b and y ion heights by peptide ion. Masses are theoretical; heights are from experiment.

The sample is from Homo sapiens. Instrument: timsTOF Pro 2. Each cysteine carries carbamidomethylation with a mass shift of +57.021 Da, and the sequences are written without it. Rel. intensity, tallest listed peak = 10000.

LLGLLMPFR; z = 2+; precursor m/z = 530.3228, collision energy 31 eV
419.240 7705 <y3>, 550.281 6724 <y4>, 663.365 7705 <y5>,
833.470 10000 <y7>, 946.554 8032 <y8>

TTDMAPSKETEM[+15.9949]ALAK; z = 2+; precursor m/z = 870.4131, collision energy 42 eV
318.130 4651 <b3>, 449.170 7441 <b4>, 520.207 8994 <b5>,
678.349 10000 <y6>, 908.439 5815 <y8>, 1220.619 4651 <y11>,
1409.592 2637 <b13>, 1593.714 1783 <b15>

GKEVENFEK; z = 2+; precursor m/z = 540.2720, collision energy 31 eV
276.155 8101 <y2>, 423.224 4810 <y3>, 537.267 5635 <y4>,
543.277 6519 <b5>, 666.309 3164 <y5>, 765.378 5571 <y6>,
804.389 4431 <b7>, 894.420 10000 <y7>, 933.431 5571 <b8>

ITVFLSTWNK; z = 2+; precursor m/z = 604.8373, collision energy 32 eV
548.283 9131 <y4>, 635.315 2283 <y5>, 748.399 10000 <y6>,
895.467 9023 <y7>, 994.536 9346 <y8>